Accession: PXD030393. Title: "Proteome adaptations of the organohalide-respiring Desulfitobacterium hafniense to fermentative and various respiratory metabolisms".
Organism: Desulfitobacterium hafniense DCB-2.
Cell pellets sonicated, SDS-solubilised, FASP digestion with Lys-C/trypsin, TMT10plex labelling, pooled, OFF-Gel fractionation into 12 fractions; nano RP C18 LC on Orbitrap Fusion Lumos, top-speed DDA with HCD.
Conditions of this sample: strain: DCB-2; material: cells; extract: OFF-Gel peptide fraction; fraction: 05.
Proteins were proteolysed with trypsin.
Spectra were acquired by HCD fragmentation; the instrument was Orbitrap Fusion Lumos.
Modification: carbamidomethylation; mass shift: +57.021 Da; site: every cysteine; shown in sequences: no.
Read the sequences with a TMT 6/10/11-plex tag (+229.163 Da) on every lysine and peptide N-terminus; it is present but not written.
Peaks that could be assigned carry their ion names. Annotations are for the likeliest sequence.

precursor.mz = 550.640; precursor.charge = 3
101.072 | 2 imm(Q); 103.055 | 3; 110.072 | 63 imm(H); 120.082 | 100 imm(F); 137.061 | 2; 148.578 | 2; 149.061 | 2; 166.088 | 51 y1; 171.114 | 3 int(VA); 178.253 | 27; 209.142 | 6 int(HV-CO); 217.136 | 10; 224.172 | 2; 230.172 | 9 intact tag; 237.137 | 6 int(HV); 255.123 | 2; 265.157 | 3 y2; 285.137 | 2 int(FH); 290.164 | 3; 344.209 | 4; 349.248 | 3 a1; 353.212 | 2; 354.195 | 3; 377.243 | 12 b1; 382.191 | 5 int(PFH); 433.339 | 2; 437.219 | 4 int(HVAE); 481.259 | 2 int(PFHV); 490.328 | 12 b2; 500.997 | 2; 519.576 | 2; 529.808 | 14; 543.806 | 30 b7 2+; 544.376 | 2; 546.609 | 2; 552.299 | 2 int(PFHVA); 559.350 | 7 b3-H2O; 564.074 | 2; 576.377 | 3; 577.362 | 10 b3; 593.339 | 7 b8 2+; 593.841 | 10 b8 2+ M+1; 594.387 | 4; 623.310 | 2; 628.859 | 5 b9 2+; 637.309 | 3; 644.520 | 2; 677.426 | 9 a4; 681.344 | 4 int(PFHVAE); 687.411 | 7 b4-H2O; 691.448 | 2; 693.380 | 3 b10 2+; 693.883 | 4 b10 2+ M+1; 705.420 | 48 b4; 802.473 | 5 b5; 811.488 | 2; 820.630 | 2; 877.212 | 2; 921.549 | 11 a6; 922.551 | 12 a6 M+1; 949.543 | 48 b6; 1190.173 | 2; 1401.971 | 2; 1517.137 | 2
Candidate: FLSQPFHVAEVF
Match confidence: secure
Modifications: only the fixed ones
Elemental formula: C78[13C]4H117N16[15N]O19
Calculated mass: 1648.8816 Da
Share of listed intensity explained: 81%
Bond coverage: 11 of 11
Protein: ATP synthase subunit beta (atpD, B8FZ34)
Location: 403-414
Taxon: Desulfitobacterium hafniense
Peptide ends: one end was not made by the enzyme